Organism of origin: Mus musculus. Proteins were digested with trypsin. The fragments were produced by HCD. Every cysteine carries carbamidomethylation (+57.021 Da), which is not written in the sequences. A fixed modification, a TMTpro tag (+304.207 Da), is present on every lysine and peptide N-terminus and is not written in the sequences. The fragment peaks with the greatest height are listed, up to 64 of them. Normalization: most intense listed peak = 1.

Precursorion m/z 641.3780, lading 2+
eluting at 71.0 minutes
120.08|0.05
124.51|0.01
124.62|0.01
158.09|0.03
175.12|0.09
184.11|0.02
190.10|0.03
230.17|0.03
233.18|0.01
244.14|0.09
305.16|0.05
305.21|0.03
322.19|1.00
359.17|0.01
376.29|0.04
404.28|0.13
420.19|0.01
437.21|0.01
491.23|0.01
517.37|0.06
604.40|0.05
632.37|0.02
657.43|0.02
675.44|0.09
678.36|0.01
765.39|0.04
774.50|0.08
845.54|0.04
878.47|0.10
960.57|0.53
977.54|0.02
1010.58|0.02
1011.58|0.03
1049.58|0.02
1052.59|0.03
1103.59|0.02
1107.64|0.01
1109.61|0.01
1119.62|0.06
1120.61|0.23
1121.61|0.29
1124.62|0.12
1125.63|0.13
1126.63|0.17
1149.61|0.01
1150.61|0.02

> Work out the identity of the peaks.
m/z 175.12: y1 +R
m/z 322.19: y2 +F
m/z 437.21: y3 +D
m/z 678.36: y6 +AVA
m/z 765.39: y7 +S
m/z 878.47: y8 +L
m/z 404.28: b1 +V
m/z 517.37: b2 +L
m/z 604.40: b3 +S
m/z 675.44: b4 +A
m/z 774.50: b5 +V
m/z 845.54: b6 +A
m/z 960.57: b7 +D
m/z 1107.64: b8 +F
m/z 158.09: y1-NH3
m/z 305.16: y2-NH3
m/z 420.19: y3-NH3
m/z 491.23: y4-NH3
m/z 657.43: b4-H2O
m/z 376.29: a1
m/z 632.37: p-H2O 2+
m/z 120.08: immonium F
m/z 305.21: cleaved tag

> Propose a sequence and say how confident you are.
VLSAVADFR, 0.99